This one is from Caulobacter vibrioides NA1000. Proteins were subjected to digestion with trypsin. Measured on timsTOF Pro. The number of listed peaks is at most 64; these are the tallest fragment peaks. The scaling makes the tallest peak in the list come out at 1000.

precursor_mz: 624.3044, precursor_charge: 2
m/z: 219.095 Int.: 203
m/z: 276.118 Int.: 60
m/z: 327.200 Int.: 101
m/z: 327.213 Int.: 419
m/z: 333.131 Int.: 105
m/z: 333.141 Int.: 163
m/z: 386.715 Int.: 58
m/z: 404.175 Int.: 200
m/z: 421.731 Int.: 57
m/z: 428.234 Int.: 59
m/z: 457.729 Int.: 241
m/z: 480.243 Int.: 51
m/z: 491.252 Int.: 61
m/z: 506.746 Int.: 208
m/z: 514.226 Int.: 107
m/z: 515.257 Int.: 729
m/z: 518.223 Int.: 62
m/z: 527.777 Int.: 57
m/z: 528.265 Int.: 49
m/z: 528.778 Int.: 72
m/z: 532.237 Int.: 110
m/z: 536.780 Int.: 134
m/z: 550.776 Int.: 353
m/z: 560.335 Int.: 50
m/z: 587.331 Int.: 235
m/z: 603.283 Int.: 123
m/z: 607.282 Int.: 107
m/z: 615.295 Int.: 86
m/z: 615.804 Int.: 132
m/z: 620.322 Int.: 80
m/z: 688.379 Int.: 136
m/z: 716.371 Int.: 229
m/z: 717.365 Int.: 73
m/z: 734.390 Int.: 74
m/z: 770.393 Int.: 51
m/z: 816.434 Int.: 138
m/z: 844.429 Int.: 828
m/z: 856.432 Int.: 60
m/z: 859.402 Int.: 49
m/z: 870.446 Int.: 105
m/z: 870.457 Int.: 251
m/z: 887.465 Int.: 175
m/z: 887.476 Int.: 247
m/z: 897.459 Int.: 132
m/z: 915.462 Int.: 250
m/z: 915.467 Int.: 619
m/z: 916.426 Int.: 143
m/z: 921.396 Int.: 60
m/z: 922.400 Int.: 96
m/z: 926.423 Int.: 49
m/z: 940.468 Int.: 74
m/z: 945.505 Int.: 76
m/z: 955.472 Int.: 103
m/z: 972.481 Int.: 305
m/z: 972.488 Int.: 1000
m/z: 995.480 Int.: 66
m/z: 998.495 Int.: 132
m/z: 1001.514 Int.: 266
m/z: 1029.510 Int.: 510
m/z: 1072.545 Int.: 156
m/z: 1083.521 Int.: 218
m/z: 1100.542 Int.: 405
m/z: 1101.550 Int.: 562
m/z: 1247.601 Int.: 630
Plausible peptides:
#1 LGRPYEQAGGAE: 99%
Chemical formula: C53H82N16O19; Monoisotopic mass: 1246.5942 Da; Error: +0.0 ppm; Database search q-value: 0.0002; From protein: Histidine protein kinase DivJ (divJ, Q03228); Position in protein: 498-509; Termini: one end was not made by the enzyme; Order taken from the database: L1-R3, P4-Y5
Fragment annotation:
m/z: 219.095 Int.: 203 = y2
m/z: 276.118 Int.: 60 = y3
m/z: 327.200 Int.: 101 = ?
m/z: 327.213 Int.: 419 = b3
m/z: 333.131 Int.: 105 = ?
m/z: 333.141 Int.: 163 = y4
m/z: 386.715 Int.: 58 = ?
m/z: 404.175 Int.: 200 = y5
m/z: 421.731 Int.: 57 = ?
m/z: 428.234 Int.: 59 = ?
m/z: 457.729 Int.: 241 = ?
m/z: 480.243 Int.: 51 = ?
m/z: 491.252 Int.: 61 = ?
m/z: 506.746 Int.: 208 = b10-NH3^2
m/z: 514.226 Int.: 107 = y6-H2O
m/z: 515.257 Int.: 729 = b10^2
m/z: 518.223 Int.: 62 = internal PYEQ
m/z: 527.777 Int.: 57 = ?
m/z: 528.265 Int.: 49 = ?
m/z: 528.778 Int.: 72 = ?
m/z: 532.237 Int.: 110 = y6
m/z: 536.780 Int.: 134 = ?
m/z: 550.776 Int.: 353 = b11^2
m/z: 560.335 Int.: 50 = ?
m/z: 587.331 Int.: 235 = b5
m/z: 603.283 Int.: 123 = ?
m/z: 607.282 Int.: 107 = ?
m/z: 615.295 Int.: 86 = precursor-H2O^2
m/z: 615.804 Int.: 132 = ?
m/z: 620.322 Int.: 80 = ?
m/z: 688.379 Int.: 136 = a6
m/z: 716.371 Int.: 229 = b6
m/z: 717.365 Int.: 73 = ?
m/z: 734.390 Int.: 74 = ?
m/z: 770.393 Int.: 51 = ?
m/z: 816.434 Int.: 138 = a7
m/z: 844.429 Int.: 828 = b7
m/z: 856.432 Int.: 60 = ?
m/z: 859.402 Int.: 49 = ?
m/z: 870.446 Int.: 105 = ?
m/z: 870.457 Int.: 251 = ?
m/z: 887.465 Int.: 175 = ?
m/z: 887.476 Int.: 247 = a8
m/z: 897.459 Int.: 132 = b8-H2O
m/z: 915.462 Int.: 250 = ?
m/z: 915.467 Int.: 619 = b8
m/z: 916.426 Int.: 143 = ?
m/z: 921.396 Int.: 60 = y9
m/z: 922.400 Int.: 96 = ?
m/z: 926.423 Int.: 49 = ?
m/z: 940.468 Int.: 74 = ?
m/z: 945.505 Int.: 76 = ?
m/z: 955.472 Int.: 103 = ?
m/z: 972.481 Int.: 305 = ?
m/z: 972.488 Int.: 1000 = b9
m/z: 995.480 Int.: 66 = ?
m/z: 998.495 Int.: 132 = ?
m/z: 1001.514 Int.: 266 = a10
m/z: 1029.510 Int.: 510 = b10
m/z: 1072.545 Int.: 156 = a11
m/z: 1083.521 Int.: 218 = b11-NH3
m/z: 1100.542 Int.: 405 = b11
m/z: 1101.550 Int.: 562 = ?
m/z: 1247.601 Int.: 630 = precursor